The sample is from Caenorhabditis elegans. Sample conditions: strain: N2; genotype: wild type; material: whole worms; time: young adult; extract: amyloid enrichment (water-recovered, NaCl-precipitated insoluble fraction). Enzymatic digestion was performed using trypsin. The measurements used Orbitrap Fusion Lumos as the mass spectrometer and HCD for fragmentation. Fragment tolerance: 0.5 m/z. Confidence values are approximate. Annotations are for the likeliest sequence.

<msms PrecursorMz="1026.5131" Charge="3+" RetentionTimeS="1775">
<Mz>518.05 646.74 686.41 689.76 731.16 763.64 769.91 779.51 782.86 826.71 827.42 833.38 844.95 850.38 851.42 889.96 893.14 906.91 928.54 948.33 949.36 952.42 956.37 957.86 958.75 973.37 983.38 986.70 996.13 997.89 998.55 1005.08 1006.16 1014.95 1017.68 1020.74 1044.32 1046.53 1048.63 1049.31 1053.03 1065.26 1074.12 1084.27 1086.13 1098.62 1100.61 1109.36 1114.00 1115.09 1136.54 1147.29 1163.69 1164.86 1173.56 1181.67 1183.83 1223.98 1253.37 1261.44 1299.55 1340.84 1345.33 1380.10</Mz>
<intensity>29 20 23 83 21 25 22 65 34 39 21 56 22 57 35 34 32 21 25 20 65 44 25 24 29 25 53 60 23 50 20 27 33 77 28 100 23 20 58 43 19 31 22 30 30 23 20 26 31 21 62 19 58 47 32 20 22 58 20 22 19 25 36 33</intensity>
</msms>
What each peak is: 689.76 = y13++ | 779.51 = y7 | 782.86 = y15++ or y21+++ | 833.38 = y16++ | 850.38 = y8 or b14++ | 889.96 = y17++ | 949.36 = y9 | 956.37 = b8-NH3 | 957.86 = b16++ | 973.37 = b8 | 1020.74 = precursor-H2O+++ | 1048.63 = y10 | 1053.03 = y19++ | 1065.26 = b18++ | 1136.54 = b9 | 1163.69 = y11 | 1164.86 = y11 isotope | 1173.56 = y21++ | 1223.98 = y22++ | 1299.55 = b10 | 1345.33 = y24++
Proposed sequence: MKENQTQIYYITGESKDVVAASAFVER
Certainty: very strong, 99%
Modified residues: none
Precursor error: -0.0 ppm
Bonds covered: 12 of 26
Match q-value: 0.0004
From protein: Heat shock protein 90 (hsp-90, Q18688)
Residues: 454-480
Order taken from the database: M1-E3, N4-Q5, Q7-I8, T12-E14, S15-K16, V19-A20, A21-R27